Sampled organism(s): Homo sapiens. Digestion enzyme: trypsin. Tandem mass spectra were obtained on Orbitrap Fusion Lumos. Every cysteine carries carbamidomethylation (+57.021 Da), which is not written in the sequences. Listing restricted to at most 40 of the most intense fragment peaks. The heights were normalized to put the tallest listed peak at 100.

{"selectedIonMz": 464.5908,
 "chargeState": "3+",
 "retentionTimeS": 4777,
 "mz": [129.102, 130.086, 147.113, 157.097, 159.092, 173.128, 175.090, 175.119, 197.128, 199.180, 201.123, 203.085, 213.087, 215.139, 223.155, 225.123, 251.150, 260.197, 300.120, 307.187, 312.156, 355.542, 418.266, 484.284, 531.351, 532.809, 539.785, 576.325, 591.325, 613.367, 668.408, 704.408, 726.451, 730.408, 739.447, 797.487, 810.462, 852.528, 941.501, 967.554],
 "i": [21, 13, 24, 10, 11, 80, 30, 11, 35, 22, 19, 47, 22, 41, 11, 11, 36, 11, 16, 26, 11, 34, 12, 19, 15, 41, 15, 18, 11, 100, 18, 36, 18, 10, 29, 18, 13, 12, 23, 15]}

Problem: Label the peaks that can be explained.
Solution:
129.102 y1-H2O
130.086 y1-NH3
147.113 y1
159.092 immonium W
173.128 a2
201.123 b2
260.197 y2
539.785 y8^2
810.462 y6
941.501 y7

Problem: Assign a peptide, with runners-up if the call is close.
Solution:
1) SLLHMWNLHLK (prob. 0.99)
Apparently also in the isolation window: ELSPDIAHLASLK (3+, m/z 465.26): y4 418.266, y5 531.351, y6 668.408, y7 739.447, y8 852.528, y9 967.554